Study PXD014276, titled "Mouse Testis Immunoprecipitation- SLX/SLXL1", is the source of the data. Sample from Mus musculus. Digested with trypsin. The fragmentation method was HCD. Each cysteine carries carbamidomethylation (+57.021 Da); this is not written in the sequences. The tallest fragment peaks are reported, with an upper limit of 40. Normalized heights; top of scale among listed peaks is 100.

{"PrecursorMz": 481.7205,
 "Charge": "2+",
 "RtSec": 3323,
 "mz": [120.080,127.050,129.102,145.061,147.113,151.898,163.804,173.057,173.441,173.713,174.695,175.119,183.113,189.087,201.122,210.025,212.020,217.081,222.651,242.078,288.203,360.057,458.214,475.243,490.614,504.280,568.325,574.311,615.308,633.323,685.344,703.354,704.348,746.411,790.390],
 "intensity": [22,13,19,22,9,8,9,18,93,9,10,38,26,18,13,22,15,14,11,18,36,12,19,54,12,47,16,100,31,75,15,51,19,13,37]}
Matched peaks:
175.119	y1+
475.243	y3+
574.311	y4+
703.354	y5+
790.390	y6+
173.057	b2+
458.214	y3-NH3+
685.344	y5-H2O+
242.078	b3-H2O+
145.061	a2+
ID: DGSEVNWR
Conf.: firm, 99%
Modified residues: none; Elemental formula: C40H59N13O15; Monoisotopic mass: 961.4254 Da; Precursor neutral mass: 961.426 Da; Residues whose order the peaks leave open: D1-G2, N6-W7